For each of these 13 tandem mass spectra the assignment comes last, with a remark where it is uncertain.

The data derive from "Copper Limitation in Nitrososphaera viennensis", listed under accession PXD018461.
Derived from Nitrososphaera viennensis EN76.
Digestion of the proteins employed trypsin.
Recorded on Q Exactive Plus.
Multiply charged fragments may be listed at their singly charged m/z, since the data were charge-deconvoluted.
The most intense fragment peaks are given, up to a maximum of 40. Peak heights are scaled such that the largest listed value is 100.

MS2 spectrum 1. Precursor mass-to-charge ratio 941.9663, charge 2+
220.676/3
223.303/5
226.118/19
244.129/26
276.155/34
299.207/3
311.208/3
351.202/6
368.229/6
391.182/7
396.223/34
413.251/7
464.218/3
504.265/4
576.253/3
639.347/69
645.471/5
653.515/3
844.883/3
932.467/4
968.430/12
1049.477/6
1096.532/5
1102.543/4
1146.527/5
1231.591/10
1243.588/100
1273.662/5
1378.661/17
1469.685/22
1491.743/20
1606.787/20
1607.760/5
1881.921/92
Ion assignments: 276.155 (y2); 391.182 (y3); 504.265 (y4); 1049.477 (y9); 1146.527 (y10); 1243.588 (y11); 1469.685 (y13); 299.207 (b3); 413.251 (b4); 639.347 (b6); 1102.543 (b11); 1231.591 (b12); 1378.661 (b13); 1491.743 (b14); 396.223 (b4-NH3); 1881.921 (prec); 244.129 (int. DK)
Possible sequences: {"KGLNPEPPGPDEFIDKE with an M+1 precursor": 0.99}

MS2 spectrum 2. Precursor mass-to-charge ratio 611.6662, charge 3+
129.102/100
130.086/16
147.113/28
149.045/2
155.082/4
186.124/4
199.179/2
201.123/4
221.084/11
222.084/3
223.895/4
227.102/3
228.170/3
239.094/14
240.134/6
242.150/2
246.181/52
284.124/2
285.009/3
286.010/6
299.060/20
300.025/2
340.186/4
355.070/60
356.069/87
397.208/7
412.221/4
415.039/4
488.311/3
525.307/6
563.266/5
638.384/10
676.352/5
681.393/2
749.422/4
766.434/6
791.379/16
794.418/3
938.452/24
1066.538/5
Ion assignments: 147.113 (y1); 246.181 (y2); 563.266 (y5); 676.352 (y6); 791.379 (y7); 938.452 (y8); 1066.538 (y9); 186.124 (b2); 412.221 (b4); 525.307 (b5); 638.384 (b6); 766.434 (b7); 129.102 (y1-H2O); 130.086 (y1-NH3); 228.170 (y2-H2O); 749.422 (b7-NH3); 284.124 (int. GPE); 340.186 (int. PEL); 397.208 (int. GPEL)
Possible sequences: {"KGPELLQKFDLSDDVK with an M+1 precursor": 0.99}

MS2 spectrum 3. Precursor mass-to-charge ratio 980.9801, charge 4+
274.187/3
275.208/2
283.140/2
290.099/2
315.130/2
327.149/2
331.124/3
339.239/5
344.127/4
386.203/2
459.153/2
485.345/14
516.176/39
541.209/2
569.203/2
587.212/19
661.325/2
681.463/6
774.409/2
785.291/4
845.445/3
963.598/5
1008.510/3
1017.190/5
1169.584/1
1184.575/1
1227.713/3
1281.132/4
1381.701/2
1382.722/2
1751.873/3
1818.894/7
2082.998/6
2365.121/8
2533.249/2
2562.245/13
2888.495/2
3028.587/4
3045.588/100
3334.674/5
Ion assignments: 274.187 (y2); 661.325 (y6); 774.409 (y7); 845.445 (y8); 1008.510 (y9); 1381.701 (y12); 1751.873 (y15); 315.130 (b4); 785.291 (b9-NH3)
Possible sequences: {"AGEGVGC(cam)GNEIEDAIKN(deam)GAVKVPSWPLYYALNTGDVR": 0.45, "AGEGVGC(cam)GN(deam)EIEDAIKNGAVKVPSWPLYYALNTGDVR": 0.10, "something else": 0.45}

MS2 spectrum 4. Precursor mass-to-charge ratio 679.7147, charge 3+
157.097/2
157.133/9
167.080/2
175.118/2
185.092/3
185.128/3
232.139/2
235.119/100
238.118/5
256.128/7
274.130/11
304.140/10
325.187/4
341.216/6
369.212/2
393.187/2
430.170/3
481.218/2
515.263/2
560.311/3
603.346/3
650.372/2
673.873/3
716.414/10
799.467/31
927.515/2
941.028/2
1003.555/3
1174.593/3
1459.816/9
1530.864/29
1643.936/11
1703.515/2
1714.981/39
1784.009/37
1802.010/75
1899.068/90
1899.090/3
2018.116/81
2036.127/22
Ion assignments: 175.118 (y1); 232.139 (y2); 560.311 (y5); 716.414 (y6); 673.873 (y12²⁺); 1459.816 (y13); 1530.864 (y14); 1643.936 (y15); 1714.981 (y16); 1802.010 (y17); 1899.068 (y18); 235.119 (b2); 393.187 (b4); 603.346 (b12²⁺); 1784.009 (y17-H2O); 941.028 (y18-H2O²⁺); 304.140 (b3-H2O); 2036.127 (prec); 157.097 (int. PS-CO); 157.133 (int. AI-CO); 167.080 (int. PS-H2O); 185.092 (int. PS); 185.128 (int. AI); 238.118 (int. PSA-H2O); 256.128 (int. PSA); 369.212 (int. PSAI)
Possible sequences: {"HPSAIALSTITLDRITNGR with an M+1 precursor": 0.99}

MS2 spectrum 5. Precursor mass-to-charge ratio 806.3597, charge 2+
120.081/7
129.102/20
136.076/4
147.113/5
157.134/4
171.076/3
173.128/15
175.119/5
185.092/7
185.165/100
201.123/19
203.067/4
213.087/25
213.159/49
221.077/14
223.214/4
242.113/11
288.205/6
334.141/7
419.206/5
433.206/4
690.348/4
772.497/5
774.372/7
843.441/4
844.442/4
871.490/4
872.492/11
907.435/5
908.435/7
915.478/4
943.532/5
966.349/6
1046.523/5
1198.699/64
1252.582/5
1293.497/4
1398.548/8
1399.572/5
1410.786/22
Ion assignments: 221.077 (y2); 966.349 (y8); 1398.548 (y12); 213.159 (b2); 203.067 (y2-H2O); 185.165 (a2); 334.141 (int. ADF); 433.206 (int. VADF); 120.081 (F immonium)
Possible sequences: {"LVADFVKEEEDDDS with an M+1 precursor": 0.60, "something else": 0.40}

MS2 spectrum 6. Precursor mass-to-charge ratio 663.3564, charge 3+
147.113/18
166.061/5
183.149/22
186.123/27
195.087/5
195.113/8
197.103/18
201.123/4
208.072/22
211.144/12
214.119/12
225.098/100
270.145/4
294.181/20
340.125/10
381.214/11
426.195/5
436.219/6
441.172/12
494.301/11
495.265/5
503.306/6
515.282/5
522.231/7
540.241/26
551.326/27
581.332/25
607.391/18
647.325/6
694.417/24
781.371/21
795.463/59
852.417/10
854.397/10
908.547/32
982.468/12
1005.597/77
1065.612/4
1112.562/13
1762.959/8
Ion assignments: 147.113 (y1); 294.181 (y2); 381.214 (y3); 494.301 (y4); 581.332 (y5); 694.417 (y6); 795.463 (y7); 908.547 (y8); 1005.597 (y9); 503.306 (y9²⁺); 1762.959 (y16); 225.098 (b2); 340.125 (b3); 441.172 (b4); 540.241 (b5); 854.397 (b8); 982.468 (b9); 647.325 (b12²⁺); 522.231 (b5-H2O); 197.103 (a2); 183.149 (int. PL-CO); 201.123 (int. TV); 211.144 (int. PL)
Possible sequences: {"SHDTVKADQPLTLSLSFK with an M+1 precursor": 0.99}

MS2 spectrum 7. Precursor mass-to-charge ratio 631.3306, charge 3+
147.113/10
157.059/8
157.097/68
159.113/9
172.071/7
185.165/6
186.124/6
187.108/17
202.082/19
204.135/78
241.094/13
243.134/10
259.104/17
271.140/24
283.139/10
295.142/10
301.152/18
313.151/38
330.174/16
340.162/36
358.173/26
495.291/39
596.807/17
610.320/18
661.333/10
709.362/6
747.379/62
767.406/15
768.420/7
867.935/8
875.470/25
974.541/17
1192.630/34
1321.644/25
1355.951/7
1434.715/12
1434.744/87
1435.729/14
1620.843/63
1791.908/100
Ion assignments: 147.113 (y1); 204.135 (y2); 495.291 (y4); 610.320 (y5); 747.379 (y6); 875.470 (y7); 974.541 (y8); 596.807 (y10²⁺); 1321.644 (y11); 661.333 (y11²⁺); 1434.744 (y12); 767.406 (y13²⁺); 1620.843 (y14); 1791.908 (y16); 157.097 (b2); 271.140 (b3); 358.173 (b4); 186.124 (y2-H2O); 187.108 (y2-NH3); 709.362 (y12-NH3²⁺); 340.162 (b4-H2O); 172.071 (int. GN); 202.082 (int. NS); 241.094 (int. GNS-H2O); 243.134 (int. LE); 259.104 (int. GNS); 283.139 (int. NSV-H2O); 301.152 (int. NSV)
Possible sequences: {"VGNSVLESMVKHDYKGK with an M+1 precursor": 0.99}

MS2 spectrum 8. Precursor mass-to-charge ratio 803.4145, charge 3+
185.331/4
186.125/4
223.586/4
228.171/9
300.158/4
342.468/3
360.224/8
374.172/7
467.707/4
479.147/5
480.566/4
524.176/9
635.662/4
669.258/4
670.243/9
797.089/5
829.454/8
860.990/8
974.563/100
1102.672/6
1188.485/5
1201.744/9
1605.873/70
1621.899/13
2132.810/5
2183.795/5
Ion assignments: 360.224 (y3); 974.563 (y8); 1102.672 (y9); 1201.744 (y10); 1621.899 (y14); 860.990 (y15²⁺); 228.171 (y2-H2O); 669.258 (b6-H2O); 670.243 (b6-NH3); 1188.485 (b11-H2O); 797.089 (prec-H2O³⁺); 374.172 (int. PFE)
Possible sequences: {"QSNNNEVSAFDVKPFEIKNVK with an M+1 precursor": 0.90}

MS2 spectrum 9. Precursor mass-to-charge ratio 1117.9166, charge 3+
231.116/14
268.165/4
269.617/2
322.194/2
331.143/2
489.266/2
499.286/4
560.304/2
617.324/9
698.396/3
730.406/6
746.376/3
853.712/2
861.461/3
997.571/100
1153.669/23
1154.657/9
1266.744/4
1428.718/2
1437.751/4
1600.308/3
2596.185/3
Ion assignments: 489.266 (y5); 560.304 (y6); 617.324 (y7); 730.406 (y8); 997.571 (y11); 499.286 (y11²⁺); 1153.669 (y13); 1266.744 (y14); 268.165 (int. VPA); 331.143 (int. C(cam)IG)
Possible sequences: {"M(ox)VIPVSAYLDGQYGVSDLC(cam)IGVPAVIGAGGVEK with an M+1 precursor": 0.50, "MVIP(ox)VSAYLDGQYGVSDLC(cam)IGVPAVIGAGGVEK with an M+1 precursor": 0.10, "something else": 0.40}

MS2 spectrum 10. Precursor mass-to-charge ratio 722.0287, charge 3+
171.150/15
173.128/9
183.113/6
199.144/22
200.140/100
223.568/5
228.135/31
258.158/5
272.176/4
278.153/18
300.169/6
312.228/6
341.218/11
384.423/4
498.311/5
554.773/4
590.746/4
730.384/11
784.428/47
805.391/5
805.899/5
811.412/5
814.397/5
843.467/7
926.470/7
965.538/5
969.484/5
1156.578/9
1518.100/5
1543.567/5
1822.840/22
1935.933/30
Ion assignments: 278.153 (y2); 926.470 (y7); 1156.578 (y9); 1822.840 (y15); 1935.933 (y16); 228.135 (b2); 341.218 (b3); 554.773 (b10²⁺); 805.391 (b14²⁺); 200.140 (a2); 805.899 (b14²⁺ isotope)
Possible sequences: {"NLLSDRNGHTELC(cam)VYLMK with an M+1 precursor": 0.90}

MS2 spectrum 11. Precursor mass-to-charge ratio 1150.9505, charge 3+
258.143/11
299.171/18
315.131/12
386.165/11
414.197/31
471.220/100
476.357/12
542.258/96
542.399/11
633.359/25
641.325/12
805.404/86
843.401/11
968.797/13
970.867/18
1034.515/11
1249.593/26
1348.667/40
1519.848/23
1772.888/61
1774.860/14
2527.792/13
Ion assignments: 633.359 (y6); 805.404 (y8); 1249.593 (y12); 1348.667 (y13); 1772.888 (y17); 299.171 (b3); 414.197 (b4); 471.220 (b5); 542.258 (b6); 641.325 (b7); 258.143 (y2-NH3); 315.131 (int. AADG)
Possible sequences: {"(carb)-IAADGAVQALLENKIKPDIVVTDLDGDSASLQK": 0.40, "something else": 0.60}

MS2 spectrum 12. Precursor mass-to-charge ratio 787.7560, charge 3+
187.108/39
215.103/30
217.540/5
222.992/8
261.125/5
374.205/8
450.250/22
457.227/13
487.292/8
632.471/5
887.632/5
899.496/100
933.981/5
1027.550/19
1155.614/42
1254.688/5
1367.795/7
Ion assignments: 899.496 (y8); 450.250 (y8²⁺); 1027.550 (y10); 1155.614 (y12); 1254.688 (y13); 215.103 (b2); 457.227 (b4); 187.108 (a2); 261.125 (int. YP); 374.205 (int. PYI); 487.292 (int. PYIL)
Possible sequences: {"DVLEYPYILVGAGAPEGLLSQR with an M+1 precursor": 0.90}

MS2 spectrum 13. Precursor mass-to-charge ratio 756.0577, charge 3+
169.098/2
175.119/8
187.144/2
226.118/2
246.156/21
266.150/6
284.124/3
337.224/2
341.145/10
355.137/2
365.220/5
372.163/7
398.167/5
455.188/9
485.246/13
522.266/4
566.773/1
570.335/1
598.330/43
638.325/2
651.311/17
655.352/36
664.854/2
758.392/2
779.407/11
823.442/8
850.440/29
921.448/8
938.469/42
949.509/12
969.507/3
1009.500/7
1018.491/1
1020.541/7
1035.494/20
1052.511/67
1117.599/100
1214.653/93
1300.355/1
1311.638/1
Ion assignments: 175.119 (y1); 246.156 (y2); 522.266 (y4); 651.311 (y5); 779.407 (y6); 850.440 (y7); 949.509 (y8); 1020.541 (y9); 1117.599 (y10); 1214.653 (y11); 664.854 (y12²⁺); 372.163 (b3); 485.246 (b4); 598.330 (b5); 655.352 (b6); 823.442 (b8); 938.469 (b9); 1052.511 (b10); 355.137 (b3-NH3); 638.325 (b6-NH3); 921.448 (b9-NH3); 1035.494 (b10-NH3); 566.773 (b11-NH3²⁺); 570.335 (a5); 169.098 (int. PA); 226.118 (int. GPA); 266.150 (int. PPA); 284.124 (int. PAD); 341.145 (int. GPAD); 365.220 (int. PPAV); 398.167 (int. PADN)
Possible sequences: {"(carb)-RGDIIGPADNPPAVAKEFEAR": 0.85, "something else": 0.15}